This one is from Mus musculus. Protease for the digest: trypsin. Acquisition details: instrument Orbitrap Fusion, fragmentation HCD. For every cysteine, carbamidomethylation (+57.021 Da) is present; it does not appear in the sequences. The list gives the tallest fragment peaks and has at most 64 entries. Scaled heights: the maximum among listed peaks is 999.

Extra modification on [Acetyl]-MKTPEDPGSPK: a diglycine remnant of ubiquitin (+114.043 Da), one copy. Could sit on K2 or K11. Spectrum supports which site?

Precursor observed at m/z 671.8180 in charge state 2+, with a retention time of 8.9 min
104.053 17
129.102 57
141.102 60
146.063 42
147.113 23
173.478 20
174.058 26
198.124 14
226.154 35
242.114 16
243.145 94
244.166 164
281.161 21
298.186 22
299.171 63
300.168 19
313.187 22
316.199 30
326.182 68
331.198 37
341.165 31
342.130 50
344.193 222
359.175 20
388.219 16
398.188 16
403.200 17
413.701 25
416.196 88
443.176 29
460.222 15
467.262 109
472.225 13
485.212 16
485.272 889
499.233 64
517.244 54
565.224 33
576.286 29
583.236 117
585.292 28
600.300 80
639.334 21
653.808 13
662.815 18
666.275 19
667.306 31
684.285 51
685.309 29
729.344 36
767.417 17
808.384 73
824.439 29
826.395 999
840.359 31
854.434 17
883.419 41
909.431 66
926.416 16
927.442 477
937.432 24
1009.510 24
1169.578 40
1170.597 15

The modification lies on K2, hence [Acetyl]-MK[GG]TPEDPGSPK. There is a fit between y5 at 485.272, y8 at 826.395 and y9 at 927.442 and K2, and none between y5 at 485.272, y8 at 826.395 and y9 at 927.442 and K11.

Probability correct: 99%
Assigned peaks: 147.113 -> y1; 244.166 -> y2; 331.198 -> y3; 388.219 -> y4; 485.272 -> y5; 600.300 -> y6; 729.344 -> y7; 826.395 -> y8; 413.701 -> y8 2+; 927.442 -> y9; 1169.578 -> y10; 585.292 -> y10 2+; 174.058 -> b1; 416.196 -> b2; 517.244 -> b3; 129.102 -> y1-H2O; 226.154 -> y2-H2O; 313.187 -> y3-H2O; 467.262 -> y5-H2O; 808.384 -> y8-H2O; 909.431 -> y9-H2O; 576.286 -> y10-H2O 2+; 398.188 -> b2-H2O; 499.233 -> b3-H2O; 840.359 -> b6-H2O; 146.063 -> a1; 662.815 -> precursor-H2O 2+; 242.114 -> int(PGS); 316.199 -> int(K[GG]T-CO); 326.182 -> int(K[GG]T-H2O); 342.130 -> int(PED); 344.193 -> int(K[GG]T); 443.176 -> int(TPED); 583.236 -> int(PEDPGS); 104.053 -> imm. M